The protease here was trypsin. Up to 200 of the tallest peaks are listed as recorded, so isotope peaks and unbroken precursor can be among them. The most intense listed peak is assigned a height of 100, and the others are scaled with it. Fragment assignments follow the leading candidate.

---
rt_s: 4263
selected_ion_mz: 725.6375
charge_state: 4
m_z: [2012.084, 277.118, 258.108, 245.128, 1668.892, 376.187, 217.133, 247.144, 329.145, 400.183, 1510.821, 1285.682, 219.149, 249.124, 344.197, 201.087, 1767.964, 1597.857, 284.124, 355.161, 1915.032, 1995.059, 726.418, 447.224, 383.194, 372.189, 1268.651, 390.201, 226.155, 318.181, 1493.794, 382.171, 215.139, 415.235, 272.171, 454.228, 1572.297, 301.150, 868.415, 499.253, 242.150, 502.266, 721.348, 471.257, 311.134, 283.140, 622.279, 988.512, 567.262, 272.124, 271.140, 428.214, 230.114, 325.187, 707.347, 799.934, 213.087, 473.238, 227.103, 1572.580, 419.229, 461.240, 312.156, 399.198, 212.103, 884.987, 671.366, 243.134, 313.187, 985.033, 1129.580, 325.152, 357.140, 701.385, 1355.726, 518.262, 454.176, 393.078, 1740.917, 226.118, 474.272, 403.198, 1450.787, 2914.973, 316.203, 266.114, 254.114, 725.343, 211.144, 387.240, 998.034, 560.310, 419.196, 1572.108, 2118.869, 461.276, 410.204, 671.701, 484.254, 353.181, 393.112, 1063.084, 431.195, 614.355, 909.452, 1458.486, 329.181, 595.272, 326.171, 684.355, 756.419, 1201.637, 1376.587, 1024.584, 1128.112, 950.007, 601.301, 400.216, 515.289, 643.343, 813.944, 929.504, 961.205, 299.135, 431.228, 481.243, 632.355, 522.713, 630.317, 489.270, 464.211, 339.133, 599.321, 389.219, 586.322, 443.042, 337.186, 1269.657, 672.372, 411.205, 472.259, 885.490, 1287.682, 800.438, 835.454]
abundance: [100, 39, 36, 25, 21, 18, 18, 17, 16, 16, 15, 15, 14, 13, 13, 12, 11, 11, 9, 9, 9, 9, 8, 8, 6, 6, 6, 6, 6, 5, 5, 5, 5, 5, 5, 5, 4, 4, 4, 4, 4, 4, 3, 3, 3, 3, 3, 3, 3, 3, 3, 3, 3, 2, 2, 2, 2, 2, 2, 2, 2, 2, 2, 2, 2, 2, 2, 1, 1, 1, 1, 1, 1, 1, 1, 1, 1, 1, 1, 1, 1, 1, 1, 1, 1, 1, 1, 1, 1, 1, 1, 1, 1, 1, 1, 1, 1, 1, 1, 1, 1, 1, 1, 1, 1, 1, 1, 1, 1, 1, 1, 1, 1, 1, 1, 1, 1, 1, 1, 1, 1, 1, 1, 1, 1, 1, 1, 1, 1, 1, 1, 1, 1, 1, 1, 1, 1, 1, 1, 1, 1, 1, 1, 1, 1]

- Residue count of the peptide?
  The peptide is 26 residues long.

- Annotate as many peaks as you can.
  internal EA (201.087), internal IP (211.144), internal EI-28 (215.139), internal PF-28 (217.133), internal VF-28 (219.149), internal PK (226.155), a(3) (230.114), internal AAV (242.150), internal EI (243.134), internal PF (245.128), internal VF (247.144), internal FE-28 (249.124), internal EAA-18 (254.114), b(3) (258.108), internal EAA (272.124), y(2) (272.171), internal FE (277.118), a(4) (301.150), b(4)-18 (311.134), internal SPK (313.187), internal AVF (318.181), b(4) (329.145), internal PFV (344.197), a(5) (372.189), internal VFE (376.187), b(5)-18 (382.171), internal AAVF (389.219), internal FEI (390.201), b(5) (400.183), internal PFVA (415.235), internal AVFE (447.224), a(6) (471.257), a(6) M+1 (472.259), b(6)-18 (481.243), internal VFEI (489.270), b(6) (499.253), internal PFVAS (502.266), internal PFVASP (599.321), y(4) (614.355), y(10)(2+) (643.343), y(17)(3+) (671.366), y(17)(3+) M+1 (671.701), y(5)-17 (684.355), y(5) (701.385), y(7) (988.512), b(20)-18(2+) (998.034), y(18)(2+) (1063.084), y(10)-17 (1268.651), y(10)-17 M+1 (1269.657), y(10) (1285.682), y(12)-17 (1493.794), y(12) (1510.821), y(13) (1597.857), y(14) (1668.892), y(15) (1767.964), y(16) (1915.032), b(20)-18 (1995.059), y(17) (2012.084)

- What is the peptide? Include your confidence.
  AGEAAVFEIPFVASPKPTVTWSWRPR (0.99)

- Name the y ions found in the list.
  y2, y4, y5, y7, y10, y12, y13, y14, y15, y16, y17 and y18.

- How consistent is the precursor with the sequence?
  Against the calculated m/z of 725.6368, the error is +1.0 ppm.

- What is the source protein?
  Titin (A0A5K4F2F1), residues 846 to 871 (not unique: other genes encoding it, 1).